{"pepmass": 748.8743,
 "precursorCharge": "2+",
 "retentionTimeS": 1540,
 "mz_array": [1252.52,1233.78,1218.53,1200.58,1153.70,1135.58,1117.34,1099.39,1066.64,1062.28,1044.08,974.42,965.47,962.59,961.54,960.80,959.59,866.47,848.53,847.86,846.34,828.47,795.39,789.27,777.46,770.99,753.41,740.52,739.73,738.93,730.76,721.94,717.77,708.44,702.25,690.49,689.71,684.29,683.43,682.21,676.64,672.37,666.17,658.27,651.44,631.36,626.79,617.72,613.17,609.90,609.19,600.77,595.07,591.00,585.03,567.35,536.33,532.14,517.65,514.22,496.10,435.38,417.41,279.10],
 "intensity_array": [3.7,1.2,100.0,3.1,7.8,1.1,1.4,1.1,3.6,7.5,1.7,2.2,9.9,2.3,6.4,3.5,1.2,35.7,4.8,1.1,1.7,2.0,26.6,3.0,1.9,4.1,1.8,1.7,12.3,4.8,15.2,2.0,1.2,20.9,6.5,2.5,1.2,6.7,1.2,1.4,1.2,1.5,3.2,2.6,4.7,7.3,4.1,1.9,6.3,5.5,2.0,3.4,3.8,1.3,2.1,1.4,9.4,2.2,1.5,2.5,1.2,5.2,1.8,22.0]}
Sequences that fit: {"IMVSTVASGDTRPY": "secure"}
Mods: none | Precursor mass error: -0.0 ppm | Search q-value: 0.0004 | From protein: Tm-1-like ATP-binding domain-containing protein (ACWI_08340, A0A1F2PK02) | Position in protein: 123-136 | Protein's organism: Acetobacterium wieringae | Precursor neutral mass: 1495.734 Da | Residues the ladder does not order: I1-M2, P13-Y14
Fragment annotation: 279.10 is y2+; 435.38 is y3+; 514.22 is b5-H2O+; 532.14 is b5+; 536.33 is y4+; 626.79 is y12++; 631.36 is b6+; 651.44 is y5+; 684.29 is b7-H2O+; 690.49 is y6-H2O+; 702.25 is b7+; 708.44 is y6+; 739.73 is precursor-H2O++; 789.27 is b8+; 795.39 is y7+; 848.53 is y8-H2O+; 866.47 is y8+; 961.54 is b10+; 962.59 is b10+ isotope; 965.47 is y9+; 1066.64 is y10+; 1153.70 is y11+; 1200.58 is b12-H2O+; 1218.53 is b12+; 1252.52 is y12+

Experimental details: The study covers Acetobacterium wieringae and Anaerotignum neopropionicum DSM 3847. Recorded for this sample: strain: Acetobacterium wieringae strain JM + Anaerotignum neopropionicum DSM 3847; material: cell pellet; treatment: carbon monoxide with 20 mM acetate; medium: basal medium with 1 mM formate, 0.1 g/L yeast extract, 20 mM acetate, CO/N2/CO2 (50:30:20) headspace; time: day 15; extract: SDS lysate, in-gel trypsin digest; fraction: gel slice 2. Digestion was done with trypsin. Measured on LTQ Orbitrap (CID). Low-resolution MS/MS; allow 0.5 m/z on fragment masses.